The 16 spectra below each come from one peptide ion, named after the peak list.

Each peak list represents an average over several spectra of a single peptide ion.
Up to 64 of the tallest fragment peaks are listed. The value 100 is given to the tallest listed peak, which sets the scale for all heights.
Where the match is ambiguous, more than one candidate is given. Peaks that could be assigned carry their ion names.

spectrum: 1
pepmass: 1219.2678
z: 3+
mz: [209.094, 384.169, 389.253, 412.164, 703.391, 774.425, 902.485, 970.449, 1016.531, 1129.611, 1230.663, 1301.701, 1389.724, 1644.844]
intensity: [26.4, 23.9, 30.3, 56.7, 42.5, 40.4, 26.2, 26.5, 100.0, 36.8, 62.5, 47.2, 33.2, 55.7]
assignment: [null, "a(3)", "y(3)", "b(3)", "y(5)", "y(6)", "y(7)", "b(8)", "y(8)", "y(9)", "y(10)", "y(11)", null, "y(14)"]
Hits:
* Q[Gln->pyro-Glu]YHPDKFASGSQAEQLAAVQQSATINQAWQTLR [probable, 90%]
Elemental formula: C160H243N47O52
Protein's organism: Escherichia coli
Stretches of unproven order: Q1-H3, P4-A8, S9-V19, Q20-S22, W29-Q30, T31-R33

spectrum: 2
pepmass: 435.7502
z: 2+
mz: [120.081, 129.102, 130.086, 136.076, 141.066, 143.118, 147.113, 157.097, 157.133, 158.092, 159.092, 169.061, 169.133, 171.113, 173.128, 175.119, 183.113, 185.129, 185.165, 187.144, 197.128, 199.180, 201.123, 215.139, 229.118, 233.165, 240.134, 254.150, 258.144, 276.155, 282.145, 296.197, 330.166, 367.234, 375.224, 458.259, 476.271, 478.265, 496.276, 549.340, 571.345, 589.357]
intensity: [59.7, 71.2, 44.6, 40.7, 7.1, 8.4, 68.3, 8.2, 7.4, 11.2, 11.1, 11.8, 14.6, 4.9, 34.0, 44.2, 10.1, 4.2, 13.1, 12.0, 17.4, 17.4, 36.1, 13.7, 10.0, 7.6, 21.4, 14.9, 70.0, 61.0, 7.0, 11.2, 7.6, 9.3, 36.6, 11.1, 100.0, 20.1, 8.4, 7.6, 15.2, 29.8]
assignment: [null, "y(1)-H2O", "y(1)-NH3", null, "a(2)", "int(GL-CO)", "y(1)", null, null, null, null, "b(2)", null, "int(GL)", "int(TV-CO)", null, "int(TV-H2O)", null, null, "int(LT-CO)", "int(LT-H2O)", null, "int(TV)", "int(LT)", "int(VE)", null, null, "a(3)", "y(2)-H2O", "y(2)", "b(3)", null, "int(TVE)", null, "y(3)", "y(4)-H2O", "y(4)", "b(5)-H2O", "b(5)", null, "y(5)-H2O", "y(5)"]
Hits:
* Q[Gln->pyro-Glu]GLLTVEK [secure, 99%]
Elemental formula: C39H67N9O13
Protein's organism: Escherichia coli
Stretches of unproven order: Q1-G2

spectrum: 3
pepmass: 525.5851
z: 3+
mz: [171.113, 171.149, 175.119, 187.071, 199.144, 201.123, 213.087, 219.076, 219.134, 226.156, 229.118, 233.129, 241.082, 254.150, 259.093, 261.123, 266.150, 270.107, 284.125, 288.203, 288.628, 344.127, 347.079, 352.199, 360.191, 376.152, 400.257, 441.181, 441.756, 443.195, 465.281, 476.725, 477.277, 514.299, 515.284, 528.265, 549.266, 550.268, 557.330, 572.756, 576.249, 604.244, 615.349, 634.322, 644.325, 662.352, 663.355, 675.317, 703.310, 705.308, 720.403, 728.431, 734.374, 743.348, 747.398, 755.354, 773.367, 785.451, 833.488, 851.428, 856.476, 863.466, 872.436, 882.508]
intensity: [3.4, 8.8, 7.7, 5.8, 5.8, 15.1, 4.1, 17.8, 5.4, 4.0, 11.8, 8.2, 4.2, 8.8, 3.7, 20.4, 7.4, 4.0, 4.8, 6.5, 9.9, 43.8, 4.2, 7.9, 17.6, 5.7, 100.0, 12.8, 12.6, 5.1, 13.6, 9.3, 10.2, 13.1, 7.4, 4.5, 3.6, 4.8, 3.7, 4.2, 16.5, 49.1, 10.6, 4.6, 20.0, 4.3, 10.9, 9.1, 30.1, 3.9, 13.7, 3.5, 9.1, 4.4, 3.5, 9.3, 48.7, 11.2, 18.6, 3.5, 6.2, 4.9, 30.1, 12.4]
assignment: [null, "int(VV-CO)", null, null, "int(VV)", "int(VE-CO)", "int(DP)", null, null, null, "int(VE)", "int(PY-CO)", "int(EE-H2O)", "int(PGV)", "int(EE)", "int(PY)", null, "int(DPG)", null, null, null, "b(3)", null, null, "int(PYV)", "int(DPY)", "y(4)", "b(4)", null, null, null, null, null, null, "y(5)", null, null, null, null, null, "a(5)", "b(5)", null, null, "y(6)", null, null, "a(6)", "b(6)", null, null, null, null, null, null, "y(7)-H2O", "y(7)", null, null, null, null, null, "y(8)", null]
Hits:
* PMDPYVVEEDPGVK [secure, 99%]
Elemental formula: C70H107N15O24S
Protein's organism: Escherichia coli
Stretches of unproven order: P1-D3, P11-K14

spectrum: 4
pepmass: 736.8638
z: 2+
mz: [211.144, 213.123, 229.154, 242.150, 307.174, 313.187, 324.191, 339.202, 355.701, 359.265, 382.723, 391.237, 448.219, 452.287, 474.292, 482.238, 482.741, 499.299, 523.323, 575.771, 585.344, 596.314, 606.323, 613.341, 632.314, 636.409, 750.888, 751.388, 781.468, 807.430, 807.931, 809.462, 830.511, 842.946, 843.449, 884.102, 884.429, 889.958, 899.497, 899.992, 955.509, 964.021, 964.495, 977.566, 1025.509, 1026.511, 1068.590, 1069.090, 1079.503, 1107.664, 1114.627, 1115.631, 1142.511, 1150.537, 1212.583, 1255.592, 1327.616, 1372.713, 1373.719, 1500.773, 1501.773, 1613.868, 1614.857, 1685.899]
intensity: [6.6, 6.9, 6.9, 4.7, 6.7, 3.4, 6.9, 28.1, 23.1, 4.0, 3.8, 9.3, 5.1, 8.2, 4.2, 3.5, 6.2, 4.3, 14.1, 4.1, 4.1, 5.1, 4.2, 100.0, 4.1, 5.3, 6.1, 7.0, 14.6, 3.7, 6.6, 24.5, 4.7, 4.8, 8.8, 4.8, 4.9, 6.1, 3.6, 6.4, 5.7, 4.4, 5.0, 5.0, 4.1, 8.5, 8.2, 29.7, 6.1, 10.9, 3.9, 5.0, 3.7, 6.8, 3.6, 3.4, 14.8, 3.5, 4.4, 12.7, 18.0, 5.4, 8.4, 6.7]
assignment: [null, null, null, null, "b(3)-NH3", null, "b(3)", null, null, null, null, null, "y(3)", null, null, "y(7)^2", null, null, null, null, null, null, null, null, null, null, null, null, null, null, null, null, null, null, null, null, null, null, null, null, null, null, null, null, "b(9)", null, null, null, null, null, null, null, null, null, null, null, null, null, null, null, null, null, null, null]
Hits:
* Q[Gln->pyro-Glu]VIADMLRDWDK [probable, 90%]
Elemental formula: C65H101N17O20S
Protein's organism: Escherichia coli
Stretches of unproven order: Q1-I3, A4-D5, M6-D9, W10-K12

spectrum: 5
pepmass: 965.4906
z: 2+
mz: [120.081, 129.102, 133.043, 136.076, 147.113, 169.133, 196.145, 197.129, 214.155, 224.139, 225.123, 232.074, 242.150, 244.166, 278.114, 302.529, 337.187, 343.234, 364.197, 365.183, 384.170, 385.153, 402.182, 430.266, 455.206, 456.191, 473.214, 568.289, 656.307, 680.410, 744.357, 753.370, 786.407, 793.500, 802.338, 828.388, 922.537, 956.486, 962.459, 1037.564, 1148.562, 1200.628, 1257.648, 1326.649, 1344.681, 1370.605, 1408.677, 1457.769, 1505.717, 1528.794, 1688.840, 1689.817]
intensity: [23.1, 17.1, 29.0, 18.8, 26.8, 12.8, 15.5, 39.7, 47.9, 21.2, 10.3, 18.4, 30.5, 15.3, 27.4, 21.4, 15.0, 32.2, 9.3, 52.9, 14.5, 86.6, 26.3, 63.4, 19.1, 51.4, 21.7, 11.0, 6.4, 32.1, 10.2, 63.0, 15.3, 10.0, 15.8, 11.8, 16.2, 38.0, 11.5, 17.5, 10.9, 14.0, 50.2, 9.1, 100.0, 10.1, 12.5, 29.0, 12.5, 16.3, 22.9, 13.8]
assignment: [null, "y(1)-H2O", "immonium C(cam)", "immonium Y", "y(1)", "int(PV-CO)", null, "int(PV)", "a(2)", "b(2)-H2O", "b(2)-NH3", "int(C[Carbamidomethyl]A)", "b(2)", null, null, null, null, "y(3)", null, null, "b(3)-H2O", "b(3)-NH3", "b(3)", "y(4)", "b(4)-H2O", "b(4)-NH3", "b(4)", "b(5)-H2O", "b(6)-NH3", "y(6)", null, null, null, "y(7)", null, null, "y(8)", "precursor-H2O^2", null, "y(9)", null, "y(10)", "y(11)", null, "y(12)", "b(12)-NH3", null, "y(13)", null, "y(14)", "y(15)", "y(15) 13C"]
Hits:
* QLC[Carbamidomethyl]ALSGYDELHISPVK [secure, 99%]
Elemental formula: C85H136N22O27S
Stretches of unproven order: Q1-L2, H12-I13, P15-V16

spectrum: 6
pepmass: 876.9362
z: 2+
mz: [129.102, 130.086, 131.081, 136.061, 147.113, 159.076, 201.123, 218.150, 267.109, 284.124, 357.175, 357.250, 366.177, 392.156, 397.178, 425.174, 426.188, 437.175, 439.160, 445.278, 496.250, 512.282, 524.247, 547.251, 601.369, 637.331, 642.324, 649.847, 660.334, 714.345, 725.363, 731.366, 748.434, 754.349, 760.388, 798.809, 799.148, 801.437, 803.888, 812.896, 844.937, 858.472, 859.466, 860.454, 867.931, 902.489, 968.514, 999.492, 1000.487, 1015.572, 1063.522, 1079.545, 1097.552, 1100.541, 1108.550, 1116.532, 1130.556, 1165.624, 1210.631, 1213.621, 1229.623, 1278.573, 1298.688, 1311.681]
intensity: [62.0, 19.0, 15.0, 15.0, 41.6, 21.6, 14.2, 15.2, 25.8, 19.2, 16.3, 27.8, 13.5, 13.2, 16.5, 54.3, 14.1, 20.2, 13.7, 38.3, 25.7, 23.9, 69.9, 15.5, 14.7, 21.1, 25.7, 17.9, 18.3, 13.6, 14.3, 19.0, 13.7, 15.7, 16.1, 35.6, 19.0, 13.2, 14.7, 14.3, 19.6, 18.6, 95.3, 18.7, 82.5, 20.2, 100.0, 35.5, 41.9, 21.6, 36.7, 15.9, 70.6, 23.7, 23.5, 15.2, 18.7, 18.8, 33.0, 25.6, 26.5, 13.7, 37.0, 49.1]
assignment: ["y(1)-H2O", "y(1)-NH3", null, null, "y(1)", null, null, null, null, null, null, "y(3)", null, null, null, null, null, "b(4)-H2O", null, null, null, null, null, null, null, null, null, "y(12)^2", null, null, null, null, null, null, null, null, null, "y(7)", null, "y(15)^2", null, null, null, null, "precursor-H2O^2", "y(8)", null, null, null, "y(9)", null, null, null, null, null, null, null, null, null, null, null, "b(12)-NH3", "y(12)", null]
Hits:
* QPNDPGEITN[Deamidated]EVTPIK [probable, 90%]
Elemental formula: C75H121N19O29
Protein's organism: Escherichia coli
Stretches of unproven order: P2-D4, P5-E7, N10-T13, P14-I15

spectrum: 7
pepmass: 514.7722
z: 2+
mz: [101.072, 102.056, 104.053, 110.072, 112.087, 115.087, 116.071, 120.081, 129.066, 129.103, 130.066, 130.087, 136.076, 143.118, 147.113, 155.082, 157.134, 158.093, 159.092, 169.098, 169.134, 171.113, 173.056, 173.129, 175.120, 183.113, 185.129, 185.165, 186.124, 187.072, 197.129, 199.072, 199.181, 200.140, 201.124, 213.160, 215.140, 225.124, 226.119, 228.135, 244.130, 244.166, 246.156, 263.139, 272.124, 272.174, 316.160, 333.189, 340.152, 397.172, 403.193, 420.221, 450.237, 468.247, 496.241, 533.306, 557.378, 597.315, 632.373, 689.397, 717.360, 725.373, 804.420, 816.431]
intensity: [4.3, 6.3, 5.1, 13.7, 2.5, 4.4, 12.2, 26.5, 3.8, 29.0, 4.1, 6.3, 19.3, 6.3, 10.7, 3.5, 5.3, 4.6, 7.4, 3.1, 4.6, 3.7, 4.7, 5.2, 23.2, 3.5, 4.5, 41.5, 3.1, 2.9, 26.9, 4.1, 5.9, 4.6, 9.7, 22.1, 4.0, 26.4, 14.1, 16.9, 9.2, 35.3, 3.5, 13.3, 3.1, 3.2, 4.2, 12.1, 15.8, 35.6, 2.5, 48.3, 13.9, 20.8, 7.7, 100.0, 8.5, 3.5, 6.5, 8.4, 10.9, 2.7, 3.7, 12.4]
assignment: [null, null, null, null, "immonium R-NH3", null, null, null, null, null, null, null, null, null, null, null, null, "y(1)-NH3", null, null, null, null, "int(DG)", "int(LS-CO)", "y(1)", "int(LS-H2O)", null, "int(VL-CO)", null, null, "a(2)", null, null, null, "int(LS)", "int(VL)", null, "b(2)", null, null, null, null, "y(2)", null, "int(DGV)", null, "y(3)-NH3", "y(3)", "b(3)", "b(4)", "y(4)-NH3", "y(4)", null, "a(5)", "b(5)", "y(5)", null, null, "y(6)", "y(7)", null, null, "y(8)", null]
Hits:
* Q[Gln->pyro-Glu]LDGVLSSAR [secure, 99%]
Elemental formula: C43H73N13O16
Protein's organism: Escherichia coli
Stretches of unproven order: Q1-L2

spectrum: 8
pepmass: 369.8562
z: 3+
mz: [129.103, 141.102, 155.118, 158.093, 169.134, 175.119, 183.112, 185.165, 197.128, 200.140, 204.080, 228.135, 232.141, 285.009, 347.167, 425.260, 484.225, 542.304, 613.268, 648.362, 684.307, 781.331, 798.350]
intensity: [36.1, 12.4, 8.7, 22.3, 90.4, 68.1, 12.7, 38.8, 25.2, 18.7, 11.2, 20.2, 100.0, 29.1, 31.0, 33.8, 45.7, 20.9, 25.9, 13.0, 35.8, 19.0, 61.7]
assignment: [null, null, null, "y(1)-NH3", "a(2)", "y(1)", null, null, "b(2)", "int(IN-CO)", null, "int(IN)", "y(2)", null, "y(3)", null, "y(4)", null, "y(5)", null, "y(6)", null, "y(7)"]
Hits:
* PVINAEHDGR [secure, 99%]
Elemental formula: C46H74N16O16
Protein's organism: Escherichia coli
Stretches of unproven order: P1-V2

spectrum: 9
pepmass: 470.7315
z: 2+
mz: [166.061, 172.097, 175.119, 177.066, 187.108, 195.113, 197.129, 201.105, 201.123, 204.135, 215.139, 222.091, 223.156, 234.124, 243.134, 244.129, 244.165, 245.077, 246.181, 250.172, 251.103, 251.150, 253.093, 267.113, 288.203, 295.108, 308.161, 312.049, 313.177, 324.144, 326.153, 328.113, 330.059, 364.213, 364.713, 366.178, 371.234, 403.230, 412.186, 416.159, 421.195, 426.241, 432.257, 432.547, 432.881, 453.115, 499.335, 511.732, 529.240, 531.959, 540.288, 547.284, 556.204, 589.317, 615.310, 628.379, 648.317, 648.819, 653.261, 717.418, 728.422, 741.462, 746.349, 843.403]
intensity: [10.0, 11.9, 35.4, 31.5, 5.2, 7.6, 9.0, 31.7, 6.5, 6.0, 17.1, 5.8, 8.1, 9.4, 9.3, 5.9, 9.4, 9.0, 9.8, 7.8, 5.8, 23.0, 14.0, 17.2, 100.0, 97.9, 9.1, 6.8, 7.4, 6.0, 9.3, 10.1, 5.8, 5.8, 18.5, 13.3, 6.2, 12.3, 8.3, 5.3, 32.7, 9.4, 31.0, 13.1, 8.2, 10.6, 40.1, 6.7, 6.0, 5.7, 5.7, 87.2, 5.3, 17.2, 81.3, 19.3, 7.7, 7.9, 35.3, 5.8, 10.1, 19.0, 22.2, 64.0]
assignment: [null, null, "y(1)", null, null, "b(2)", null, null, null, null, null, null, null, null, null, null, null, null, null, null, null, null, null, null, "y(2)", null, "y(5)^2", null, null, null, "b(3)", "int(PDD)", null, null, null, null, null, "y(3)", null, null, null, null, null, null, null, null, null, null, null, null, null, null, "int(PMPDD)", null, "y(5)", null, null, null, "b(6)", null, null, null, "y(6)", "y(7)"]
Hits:
* PPMPDDLR [secure, 99%]
Elemental formula: C40H65N11O13S
Protein's organism: Escherichia coli
Stretches of unproven order: P4-D5

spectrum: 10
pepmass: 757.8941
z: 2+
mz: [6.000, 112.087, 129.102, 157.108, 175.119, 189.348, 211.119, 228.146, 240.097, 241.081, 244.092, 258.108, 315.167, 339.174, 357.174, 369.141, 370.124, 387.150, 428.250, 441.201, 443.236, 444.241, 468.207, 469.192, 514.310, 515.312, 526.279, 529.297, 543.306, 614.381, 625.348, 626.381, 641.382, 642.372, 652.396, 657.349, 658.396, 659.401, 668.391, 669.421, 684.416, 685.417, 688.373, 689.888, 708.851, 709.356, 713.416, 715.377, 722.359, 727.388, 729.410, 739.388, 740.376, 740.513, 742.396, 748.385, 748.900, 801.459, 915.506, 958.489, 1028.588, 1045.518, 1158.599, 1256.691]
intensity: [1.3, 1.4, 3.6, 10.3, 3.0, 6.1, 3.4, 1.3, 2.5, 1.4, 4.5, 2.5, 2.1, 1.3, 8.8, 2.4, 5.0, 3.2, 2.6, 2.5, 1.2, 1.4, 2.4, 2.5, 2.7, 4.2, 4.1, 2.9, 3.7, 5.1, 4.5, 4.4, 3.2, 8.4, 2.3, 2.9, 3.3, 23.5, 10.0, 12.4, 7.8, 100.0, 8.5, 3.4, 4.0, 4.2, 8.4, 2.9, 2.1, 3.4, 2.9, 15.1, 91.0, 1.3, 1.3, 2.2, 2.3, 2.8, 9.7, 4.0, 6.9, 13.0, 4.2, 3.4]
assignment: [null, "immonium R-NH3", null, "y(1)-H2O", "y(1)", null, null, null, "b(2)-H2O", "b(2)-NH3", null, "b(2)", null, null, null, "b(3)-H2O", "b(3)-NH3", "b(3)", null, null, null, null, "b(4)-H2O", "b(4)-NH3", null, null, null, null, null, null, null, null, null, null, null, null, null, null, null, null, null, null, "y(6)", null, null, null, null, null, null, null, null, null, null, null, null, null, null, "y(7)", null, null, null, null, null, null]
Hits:
* QEEVIN[Deamidated]IANIQSR [probable, 90%]
Elemental formula: C63H107N19O24
Protein's organism: Escherichia coli
Stretches of unproven order: Q1-E2, V4-N6, A8-S12

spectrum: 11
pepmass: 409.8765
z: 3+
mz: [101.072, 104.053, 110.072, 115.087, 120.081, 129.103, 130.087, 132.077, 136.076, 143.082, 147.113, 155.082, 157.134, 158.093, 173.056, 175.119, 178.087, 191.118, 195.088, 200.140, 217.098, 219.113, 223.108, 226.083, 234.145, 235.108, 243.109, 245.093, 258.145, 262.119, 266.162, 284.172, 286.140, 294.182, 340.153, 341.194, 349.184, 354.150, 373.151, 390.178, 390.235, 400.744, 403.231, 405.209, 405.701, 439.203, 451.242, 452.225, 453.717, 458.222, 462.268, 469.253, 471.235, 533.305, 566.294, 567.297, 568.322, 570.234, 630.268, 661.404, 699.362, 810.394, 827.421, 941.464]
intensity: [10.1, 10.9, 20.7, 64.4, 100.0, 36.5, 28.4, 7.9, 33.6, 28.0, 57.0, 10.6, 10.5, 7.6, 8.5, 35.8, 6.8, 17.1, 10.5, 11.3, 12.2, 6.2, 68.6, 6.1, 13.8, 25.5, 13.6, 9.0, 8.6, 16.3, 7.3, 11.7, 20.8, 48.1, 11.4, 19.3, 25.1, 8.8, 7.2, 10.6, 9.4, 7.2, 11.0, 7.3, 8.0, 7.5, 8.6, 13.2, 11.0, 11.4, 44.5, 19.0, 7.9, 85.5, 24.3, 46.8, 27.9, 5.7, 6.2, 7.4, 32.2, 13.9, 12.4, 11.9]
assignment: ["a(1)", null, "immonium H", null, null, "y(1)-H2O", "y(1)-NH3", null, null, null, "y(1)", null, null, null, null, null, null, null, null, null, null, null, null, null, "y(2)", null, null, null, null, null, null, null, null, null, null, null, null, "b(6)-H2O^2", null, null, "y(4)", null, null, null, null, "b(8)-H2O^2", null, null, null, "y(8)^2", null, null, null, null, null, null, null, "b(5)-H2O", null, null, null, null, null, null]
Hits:
* QALC[Carbamidomethyl]DHLGVSK [probable, 90%]
Elemental formula: C51H86N16O17S
Stretches of unproven order: Q1-L3, C4-L7, G8-V9

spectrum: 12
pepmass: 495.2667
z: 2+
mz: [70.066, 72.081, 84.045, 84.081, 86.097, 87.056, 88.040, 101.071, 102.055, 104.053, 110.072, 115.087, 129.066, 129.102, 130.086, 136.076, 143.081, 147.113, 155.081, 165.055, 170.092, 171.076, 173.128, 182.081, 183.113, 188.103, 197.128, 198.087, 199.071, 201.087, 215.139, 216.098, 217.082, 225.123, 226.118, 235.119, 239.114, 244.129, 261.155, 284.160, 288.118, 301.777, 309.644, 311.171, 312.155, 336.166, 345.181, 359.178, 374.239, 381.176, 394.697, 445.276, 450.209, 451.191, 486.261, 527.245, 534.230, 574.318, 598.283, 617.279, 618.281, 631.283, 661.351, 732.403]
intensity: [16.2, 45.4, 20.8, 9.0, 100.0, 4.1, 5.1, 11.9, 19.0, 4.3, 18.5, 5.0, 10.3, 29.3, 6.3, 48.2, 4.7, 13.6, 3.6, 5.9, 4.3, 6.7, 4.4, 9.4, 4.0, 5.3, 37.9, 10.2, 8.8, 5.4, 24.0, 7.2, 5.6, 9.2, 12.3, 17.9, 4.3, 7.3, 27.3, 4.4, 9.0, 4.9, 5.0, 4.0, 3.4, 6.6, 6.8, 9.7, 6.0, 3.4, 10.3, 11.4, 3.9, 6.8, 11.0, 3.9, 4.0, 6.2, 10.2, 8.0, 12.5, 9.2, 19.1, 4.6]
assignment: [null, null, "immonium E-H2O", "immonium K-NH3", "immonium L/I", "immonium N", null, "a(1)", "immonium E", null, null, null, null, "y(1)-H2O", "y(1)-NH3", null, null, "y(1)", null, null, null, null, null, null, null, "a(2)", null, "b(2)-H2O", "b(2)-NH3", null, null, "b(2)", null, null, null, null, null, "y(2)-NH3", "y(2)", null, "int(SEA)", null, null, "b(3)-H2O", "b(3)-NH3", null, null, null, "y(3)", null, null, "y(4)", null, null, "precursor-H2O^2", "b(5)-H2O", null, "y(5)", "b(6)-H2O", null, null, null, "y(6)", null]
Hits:
* QSISEAINK [secure, 99%]
Elemental formula: C41H72N12O16
Protein's organism: Escherichia coli
Stretches of unproven order: Q1-S2

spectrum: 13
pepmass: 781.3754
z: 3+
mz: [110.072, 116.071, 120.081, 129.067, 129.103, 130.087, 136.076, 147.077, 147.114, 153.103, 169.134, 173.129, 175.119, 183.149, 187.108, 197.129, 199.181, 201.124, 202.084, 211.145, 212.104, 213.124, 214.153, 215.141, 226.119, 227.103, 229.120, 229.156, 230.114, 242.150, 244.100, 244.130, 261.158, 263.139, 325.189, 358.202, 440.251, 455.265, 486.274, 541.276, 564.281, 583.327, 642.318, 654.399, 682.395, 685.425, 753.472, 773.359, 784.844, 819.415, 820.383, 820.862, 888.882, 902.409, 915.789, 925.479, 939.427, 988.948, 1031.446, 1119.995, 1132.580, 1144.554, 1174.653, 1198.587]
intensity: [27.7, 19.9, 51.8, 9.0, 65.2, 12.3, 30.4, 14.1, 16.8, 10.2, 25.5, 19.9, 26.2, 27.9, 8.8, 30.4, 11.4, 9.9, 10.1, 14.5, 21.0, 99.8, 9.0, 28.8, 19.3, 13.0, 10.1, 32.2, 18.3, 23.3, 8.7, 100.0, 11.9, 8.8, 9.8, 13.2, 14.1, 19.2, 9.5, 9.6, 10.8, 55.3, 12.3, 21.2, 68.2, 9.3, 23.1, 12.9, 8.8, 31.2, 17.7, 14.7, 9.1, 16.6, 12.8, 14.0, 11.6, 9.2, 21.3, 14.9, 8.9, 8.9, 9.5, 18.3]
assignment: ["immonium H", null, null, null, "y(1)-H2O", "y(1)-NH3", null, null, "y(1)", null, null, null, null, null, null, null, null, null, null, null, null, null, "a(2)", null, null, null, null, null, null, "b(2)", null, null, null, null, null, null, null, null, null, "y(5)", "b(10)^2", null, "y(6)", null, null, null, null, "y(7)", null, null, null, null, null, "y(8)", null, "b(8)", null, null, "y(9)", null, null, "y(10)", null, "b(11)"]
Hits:
* QIVRPEDSMAALEEMTGHAEK [secure, 99%]
Elemental formula: C97H160N28O35S2
Protein's organism: Escherichia coli
Stretches of unproven order: Q1-I2, V3-S8, M9-A10, G17-E20

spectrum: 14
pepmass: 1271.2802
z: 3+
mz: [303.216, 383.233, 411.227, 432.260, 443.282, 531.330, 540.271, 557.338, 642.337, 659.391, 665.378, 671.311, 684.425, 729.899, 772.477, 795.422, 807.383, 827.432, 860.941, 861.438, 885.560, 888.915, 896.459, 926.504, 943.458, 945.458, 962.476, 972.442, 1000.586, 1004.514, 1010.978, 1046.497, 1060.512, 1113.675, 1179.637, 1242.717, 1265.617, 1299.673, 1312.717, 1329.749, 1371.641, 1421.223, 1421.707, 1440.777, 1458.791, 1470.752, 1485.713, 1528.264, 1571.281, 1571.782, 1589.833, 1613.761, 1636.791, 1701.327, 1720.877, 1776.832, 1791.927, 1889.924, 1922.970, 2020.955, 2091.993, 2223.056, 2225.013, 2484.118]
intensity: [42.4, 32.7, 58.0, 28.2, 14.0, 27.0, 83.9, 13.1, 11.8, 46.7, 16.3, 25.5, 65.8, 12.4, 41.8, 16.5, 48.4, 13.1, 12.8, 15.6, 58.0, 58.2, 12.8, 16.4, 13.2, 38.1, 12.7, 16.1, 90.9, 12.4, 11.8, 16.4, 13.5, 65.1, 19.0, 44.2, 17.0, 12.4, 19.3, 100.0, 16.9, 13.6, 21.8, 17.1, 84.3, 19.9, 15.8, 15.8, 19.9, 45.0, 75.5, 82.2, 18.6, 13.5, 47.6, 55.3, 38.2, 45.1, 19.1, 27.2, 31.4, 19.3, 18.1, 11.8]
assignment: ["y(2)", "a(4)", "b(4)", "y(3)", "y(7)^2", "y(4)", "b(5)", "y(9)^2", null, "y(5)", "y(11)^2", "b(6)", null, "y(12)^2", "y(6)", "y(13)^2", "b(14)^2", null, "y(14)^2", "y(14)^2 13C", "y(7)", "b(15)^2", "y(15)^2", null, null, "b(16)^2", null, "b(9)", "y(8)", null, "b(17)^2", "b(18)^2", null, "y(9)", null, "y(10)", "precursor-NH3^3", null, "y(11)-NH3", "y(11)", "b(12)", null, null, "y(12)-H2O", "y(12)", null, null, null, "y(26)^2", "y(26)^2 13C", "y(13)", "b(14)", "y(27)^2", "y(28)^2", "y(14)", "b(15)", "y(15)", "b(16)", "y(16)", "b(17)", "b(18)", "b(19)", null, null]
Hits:
* Q[Gln->pyro-Glu]SVLEMSDVNERLEYLMAMMESEIDLLQVEKR [secure, 99%]
Elemental formula: C162H267N41O56S4
Protein's organism: Escherichia coli
Stretches of unproven order: Q1-L4, S7-V9, N10-R12, L13-E14, K31-R32

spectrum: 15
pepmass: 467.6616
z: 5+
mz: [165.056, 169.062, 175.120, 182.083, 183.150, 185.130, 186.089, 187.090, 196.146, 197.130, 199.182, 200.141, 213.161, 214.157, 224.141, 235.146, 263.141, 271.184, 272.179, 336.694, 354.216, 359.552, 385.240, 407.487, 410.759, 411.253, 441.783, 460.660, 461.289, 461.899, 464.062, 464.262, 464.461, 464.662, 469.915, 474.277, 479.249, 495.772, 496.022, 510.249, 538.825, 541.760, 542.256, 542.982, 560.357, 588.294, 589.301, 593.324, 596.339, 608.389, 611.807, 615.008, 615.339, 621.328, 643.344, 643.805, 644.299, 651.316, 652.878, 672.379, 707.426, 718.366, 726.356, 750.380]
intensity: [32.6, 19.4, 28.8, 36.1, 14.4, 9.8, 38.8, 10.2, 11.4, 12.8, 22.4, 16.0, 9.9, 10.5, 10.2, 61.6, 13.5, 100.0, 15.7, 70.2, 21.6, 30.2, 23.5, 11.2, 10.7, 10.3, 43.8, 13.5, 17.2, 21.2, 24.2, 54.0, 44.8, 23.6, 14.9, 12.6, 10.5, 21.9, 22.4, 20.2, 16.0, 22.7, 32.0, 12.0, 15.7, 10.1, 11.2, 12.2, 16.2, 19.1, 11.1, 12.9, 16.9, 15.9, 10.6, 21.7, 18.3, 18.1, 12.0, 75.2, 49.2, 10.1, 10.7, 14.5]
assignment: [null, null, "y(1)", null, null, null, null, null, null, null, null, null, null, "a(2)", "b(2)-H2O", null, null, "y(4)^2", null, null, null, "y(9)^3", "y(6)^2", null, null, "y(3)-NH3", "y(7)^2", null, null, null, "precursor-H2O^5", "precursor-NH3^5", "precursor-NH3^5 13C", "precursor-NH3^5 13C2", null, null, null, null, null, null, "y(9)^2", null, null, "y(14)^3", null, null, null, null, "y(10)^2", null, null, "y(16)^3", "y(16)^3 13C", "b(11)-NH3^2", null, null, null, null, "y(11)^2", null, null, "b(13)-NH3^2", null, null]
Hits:
* QLIHSEHGKIDGHLLDLPRR [probable, 90%]
Elemental formula: C102H168N34O29
Stretches of unproven order: Q1-H4, S5-E6, H7-K9, G12-H13, L15-D16, L17-R19

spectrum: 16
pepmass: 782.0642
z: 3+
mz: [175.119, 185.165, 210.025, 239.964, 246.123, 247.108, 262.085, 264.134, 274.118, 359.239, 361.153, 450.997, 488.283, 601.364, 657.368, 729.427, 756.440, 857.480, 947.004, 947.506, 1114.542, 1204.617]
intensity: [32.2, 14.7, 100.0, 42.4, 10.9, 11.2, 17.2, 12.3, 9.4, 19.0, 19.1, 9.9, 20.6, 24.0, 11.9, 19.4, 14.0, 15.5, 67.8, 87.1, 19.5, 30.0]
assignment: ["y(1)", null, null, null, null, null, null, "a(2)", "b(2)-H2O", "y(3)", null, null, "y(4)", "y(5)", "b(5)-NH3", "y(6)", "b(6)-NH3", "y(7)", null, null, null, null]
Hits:
* QYLLRVPEDDEEQQLEALR [probable, 90%]
Elemental formula: C101H162N28O36
Protein's organism: Escherichia coli
Stretches of unproven order: Q1-E12, A17-L18

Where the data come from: Species: Escherichia coli. Fragmentation mode: HCD.